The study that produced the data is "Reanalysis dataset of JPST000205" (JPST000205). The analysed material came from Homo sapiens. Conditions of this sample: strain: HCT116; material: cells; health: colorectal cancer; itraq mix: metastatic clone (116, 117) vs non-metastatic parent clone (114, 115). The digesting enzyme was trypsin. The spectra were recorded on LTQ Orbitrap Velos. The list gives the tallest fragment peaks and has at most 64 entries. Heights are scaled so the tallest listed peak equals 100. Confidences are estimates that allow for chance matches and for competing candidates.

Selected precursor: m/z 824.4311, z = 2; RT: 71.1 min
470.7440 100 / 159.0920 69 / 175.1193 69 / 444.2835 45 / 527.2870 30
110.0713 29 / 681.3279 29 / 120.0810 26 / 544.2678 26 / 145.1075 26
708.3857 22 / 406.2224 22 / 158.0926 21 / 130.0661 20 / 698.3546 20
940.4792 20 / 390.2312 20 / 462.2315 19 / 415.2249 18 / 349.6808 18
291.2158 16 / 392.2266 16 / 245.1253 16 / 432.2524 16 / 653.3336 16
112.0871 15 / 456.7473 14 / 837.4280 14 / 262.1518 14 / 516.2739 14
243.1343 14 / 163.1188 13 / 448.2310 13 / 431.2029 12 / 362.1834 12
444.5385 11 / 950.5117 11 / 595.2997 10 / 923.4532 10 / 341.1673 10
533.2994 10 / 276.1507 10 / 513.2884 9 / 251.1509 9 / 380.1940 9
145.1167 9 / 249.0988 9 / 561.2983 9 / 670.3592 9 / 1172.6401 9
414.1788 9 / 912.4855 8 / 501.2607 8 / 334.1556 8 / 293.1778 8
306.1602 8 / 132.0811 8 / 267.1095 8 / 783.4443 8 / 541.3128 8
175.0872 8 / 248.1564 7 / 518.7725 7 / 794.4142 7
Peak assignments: {"H immonium": 110.0713, "R-NH3 immonium": 112.0871, "F immonium": 120.0810, "y1-NH3": 158.0926, "W immonium": 159.0920, "y1": 175.1193, "internal-LE": 243.1343, "y2-NH3": 245.1253, "a1": 248.1564, "internal-EH-H2O": 249.0988, "internal-HL": 251.1509, "y2": 262.1518, "internal-EH": 267.1095, "b1": 276.1507, "internal-FW-CO": 306.1602, "internal-FW": 334.1556, "internal-EHL-H2O": 362.1834, "internal-EHL": 380.1940, "b5++": 406.2224, "b2-NH3": 415.2249, "y3-NH3": 431.2029, "b2": 432.2524, "y3": 448.2310, "b6-NH3++": 462.2315, "b6++": 470.7440, "b7-NH3++": 518.7725, "b7++": 527.2870, "a3": 533.2994, "b3-NH3": 544.2678, "b3": 561.2983, "y4": 595.2997, "a4": 670.3592, "b4-NH3": 681.3279, "b4": 698.3546, "y5": 708.3857, "b5-NH3": 794.4142, "y6": 837.4280, "a6": 912.4855, "b6-NH3": 923.4532, "b6": 940.4792, "y7": 950.5117}
Plausible peptides: {"[+144.1021]-MREHLELFWSR": "confident, 99%"}
Modifications: an iTRAQ 4-plex tag on the N-terminus
Chemical formula: C72[13C]3H114N21[15N]O18S
Calculated mass: 1646.8473 Da
Error: +0.2 ppm
Matched intensity: 71%
Backbone bonds with an ion: 10 of 10
Protein: Clathrin heavy chain 1 (CLTC, Q00610)
Protein positions: 1332-1342
Protein's organism: Homo sapiens
Precursor neutral mass: 1646.848 Da